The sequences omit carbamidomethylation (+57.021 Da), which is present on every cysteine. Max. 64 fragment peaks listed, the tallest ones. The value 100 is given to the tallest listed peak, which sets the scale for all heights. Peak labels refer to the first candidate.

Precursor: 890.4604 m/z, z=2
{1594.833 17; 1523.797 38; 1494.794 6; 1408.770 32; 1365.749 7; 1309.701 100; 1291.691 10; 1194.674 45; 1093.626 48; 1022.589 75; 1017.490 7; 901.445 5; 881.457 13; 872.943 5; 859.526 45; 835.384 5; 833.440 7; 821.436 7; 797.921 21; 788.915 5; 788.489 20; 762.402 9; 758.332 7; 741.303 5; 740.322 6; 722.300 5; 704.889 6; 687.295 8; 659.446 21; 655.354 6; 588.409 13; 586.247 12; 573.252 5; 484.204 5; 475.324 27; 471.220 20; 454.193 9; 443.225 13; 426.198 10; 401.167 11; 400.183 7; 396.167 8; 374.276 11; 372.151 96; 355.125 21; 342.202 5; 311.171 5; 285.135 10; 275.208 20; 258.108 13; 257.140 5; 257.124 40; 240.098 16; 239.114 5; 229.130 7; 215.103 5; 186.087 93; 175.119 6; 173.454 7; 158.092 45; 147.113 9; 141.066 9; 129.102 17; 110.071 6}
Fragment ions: 147.11 is y1+, 275.21 is y2+, 374.28 is y3+, 475.32 is y4+, 588.41 is y5+, 659.45 is y6+, 788.49 is y7+, 859.53 is y8+, 1022.59 is y9+, 1093.63 is y10+, 1194.67 is y11+, 1309.70 is y12+, 655.35 is y12++, 1408.77 is y13+, 704.89 is y13++, 1523.80 is y14+, 762.40 is y14++, 1594.83 is y15+, 797.92 is y15++, 833.44 is y16++, 186.09 is b2+, 257.12 is b3+, 372.15 is b4+, 471.22 is b5+, 586.25 is b6+, 687.30 is b7+, 758.33 is b8+, 129.10 is y1-H2O+, 1291.69 is y12-H2O+, 788.92 is y15-H2O++, 239.11 is b3-H2O+, 240.10 is b3-NH3+, 355.13 is b4-NH3+, 454.19 is b5-NH3+, 740.32 is b8-H2O+, 741.30 is b8-NH3+, 158.09 is a2+, 229.13 is a3+, 443.23 is a5+, 881.46 is precursor-H2O++, 215.10 is int DV, 258.11 is int AAD, 401.17 is int ADVD
Candidate: NAADVDTAYAEALTVKK
Confidence in the match: 99%
Modified residues: none | Formula: C77H126N20O28 | Calculated mass: 1778.9050 Da | Precursor error: +0.7 ppm | Backbone bonds with an ion: 16 of 16 | Protein's organism: Sulfurospirillum multivorans

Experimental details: Organisms in this study: Sulfurospirillum multivorans and Sulfurospirillum cavolei NBRC 109482. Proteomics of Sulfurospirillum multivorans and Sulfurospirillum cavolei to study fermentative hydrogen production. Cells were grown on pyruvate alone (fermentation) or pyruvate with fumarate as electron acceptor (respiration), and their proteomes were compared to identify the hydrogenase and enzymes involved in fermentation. Peptides were generated by digestion with trypsin. Which instrument and fragmentation? Orbitrap Fusion and HCD.